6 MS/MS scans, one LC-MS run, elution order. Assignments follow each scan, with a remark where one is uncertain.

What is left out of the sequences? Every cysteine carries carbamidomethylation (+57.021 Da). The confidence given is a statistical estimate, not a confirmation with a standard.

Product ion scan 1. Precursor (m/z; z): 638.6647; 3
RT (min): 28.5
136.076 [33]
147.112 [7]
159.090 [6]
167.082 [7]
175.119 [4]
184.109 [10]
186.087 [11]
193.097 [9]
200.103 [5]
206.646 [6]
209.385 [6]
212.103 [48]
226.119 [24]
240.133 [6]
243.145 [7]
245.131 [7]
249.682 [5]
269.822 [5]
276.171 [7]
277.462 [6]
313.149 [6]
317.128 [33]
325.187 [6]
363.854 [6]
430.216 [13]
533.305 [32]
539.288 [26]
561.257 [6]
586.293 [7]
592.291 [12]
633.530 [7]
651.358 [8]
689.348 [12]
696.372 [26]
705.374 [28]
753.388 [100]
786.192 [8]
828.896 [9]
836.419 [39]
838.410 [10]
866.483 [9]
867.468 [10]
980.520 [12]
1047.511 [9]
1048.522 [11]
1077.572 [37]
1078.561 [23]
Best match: FKGQMLMPNIGYGSNKK selected as M+1, probability 0.99
Peak identities: 147.112 y1, 533.305 y5, 696.372 y6, 753.388 y7, 866.483 y8, 980.520 y9, 1077.572 y10, 539.288 y10²⁺, 276.171 b2, 592.291 b5, 705.374 b6, 836.419 b7, 1047.511 b9, 184.109 internal PN-CO, 186.087 internal GQ, 212.103 internal PN, 243.145 internal NK, 245.131 internal ML, 317.128 internal GQM, 325.187 internal PNI, 136.076 Imm-Y, 1048.522 b9+i

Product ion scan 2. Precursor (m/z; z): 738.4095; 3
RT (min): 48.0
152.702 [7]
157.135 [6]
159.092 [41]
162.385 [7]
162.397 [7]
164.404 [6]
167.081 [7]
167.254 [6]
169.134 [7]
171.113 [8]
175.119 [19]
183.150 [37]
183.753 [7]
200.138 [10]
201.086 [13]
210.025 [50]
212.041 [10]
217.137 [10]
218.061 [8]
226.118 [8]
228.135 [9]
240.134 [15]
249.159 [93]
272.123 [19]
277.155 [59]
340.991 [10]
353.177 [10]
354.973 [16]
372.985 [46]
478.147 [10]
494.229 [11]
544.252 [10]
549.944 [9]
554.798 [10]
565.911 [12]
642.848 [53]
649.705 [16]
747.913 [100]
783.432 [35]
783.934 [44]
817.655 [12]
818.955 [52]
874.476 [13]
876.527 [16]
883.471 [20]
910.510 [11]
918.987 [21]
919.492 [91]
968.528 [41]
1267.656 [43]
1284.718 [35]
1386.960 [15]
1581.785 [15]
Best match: YLVAEAAPLPLTAAEEELRR selected as M+1, probability 0.90
Peak identities: 175.119 y1, 642.848 y11²⁺, 747.913 y13²⁺, 783.432 y14²⁺, 818.955 y15²⁺, 883.471 y16²⁺, 918.987 y17²⁺, 968.528 y18²⁺, 277.155 b2, 1267.656 y11-NH3, 874.476 y16-H2O²⁺, 910.510 b9-H2O, 249.159 a2, 171.113 internal VA, 201.086 internal AE, 240.134 internal AAP, 272.123 internal AEA, 783.934 y14²⁺+i, 919.492 y17²⁺+i

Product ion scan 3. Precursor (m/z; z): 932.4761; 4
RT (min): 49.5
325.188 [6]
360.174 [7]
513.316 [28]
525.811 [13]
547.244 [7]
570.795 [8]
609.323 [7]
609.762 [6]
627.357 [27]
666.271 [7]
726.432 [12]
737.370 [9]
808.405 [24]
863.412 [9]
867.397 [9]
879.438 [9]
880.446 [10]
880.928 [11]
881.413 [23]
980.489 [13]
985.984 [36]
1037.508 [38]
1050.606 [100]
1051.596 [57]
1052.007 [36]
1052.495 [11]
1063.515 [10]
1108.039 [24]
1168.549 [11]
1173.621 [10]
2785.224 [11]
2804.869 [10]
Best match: FVADVQISHGFMHAGYPIMIQSSSAPNLVNPVAAR selected as M+2, probability 0.60
Peak identities: 513.316 y5, 627.357 y6, 726.432 y7, 1050.606 y10, 525.811 y10²⁺, 880.928 b16²⁺, 985.984 b18²⁺, 1108.039 b20²⁺, 980.489 b9-NH3, 1037.508 b10-NH3, 325.188 internal PNL

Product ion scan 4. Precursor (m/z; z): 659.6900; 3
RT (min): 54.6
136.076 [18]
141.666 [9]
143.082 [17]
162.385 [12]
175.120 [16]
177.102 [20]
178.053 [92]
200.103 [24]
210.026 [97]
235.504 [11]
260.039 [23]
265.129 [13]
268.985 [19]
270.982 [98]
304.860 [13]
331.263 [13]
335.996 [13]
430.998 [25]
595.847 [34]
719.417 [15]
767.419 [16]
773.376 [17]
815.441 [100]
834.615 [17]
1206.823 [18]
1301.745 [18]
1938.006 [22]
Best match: AAGFPLNDQLFQLMVRR selected as M+1, probability 0.90
Peak identities: 175.120 y1, 595.847 y9²⁺, 815.441 y13²⁺, 143.082 b2, 200.103 b3

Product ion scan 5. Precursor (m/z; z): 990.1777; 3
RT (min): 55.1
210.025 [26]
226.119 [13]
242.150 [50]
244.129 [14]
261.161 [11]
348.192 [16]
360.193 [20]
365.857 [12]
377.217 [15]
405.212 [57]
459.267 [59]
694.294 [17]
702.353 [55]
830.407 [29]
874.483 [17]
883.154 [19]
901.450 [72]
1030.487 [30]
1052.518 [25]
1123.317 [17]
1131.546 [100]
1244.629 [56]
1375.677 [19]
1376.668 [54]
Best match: GIAYIAFKTEAIADKMLTEAQGADVQGR selected as M+1, probability 0.90
Peak identities: 360.193 y3, 459.267 y4, 702.353 y7, 830.407 y8, 901.450 y9, 1030.487 y10, 1131.546 y11, 1244.629 y12, 1375.677 y13, 1052.518 y20²⁺, 242.150 b3, 405.212 b4, 377.217 a4, 244.129 internal DK, 348.192 internal IAY

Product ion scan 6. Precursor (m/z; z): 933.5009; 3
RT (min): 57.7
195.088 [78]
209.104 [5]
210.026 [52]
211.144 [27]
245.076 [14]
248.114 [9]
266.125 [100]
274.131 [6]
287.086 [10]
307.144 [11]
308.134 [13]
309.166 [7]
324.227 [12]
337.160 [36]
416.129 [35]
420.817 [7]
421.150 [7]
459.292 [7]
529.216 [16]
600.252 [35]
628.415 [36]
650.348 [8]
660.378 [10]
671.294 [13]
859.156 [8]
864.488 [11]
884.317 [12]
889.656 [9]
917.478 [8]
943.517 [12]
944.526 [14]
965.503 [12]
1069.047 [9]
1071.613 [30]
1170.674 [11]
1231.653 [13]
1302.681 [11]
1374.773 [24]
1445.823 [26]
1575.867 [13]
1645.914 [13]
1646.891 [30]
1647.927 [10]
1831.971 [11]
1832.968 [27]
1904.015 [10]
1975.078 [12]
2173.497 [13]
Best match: GHAAPILYAAWAEAGFVKEADLINLR selected as M+2, probability 0.90
Peak identities: 628.415 y5, 943.517 y8, 1071.613 y9, 1170.674 y10, 1374.773 y12, 1445.823 y13, 1645.914 y15, 1831.971 y16, 1069.047 y19²⁺, 195.088 b2, 266.125 b3, 337.160 b4, 660.378 b7, 965.503 b10, 248.114 b3-H2O, 1302.681 b25-H2O²⁺, 309.166 a4, 209.104 internal HA, 211.144 internal PI, 324.227 internal PIL, 944.526 y8+i, 1832.968 y16+i

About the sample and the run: The sample comes from Salmo salar. Enzyme used for proteolysis: trypsin. Note that the data were acquired on Q Exactive with HCD fragmentation.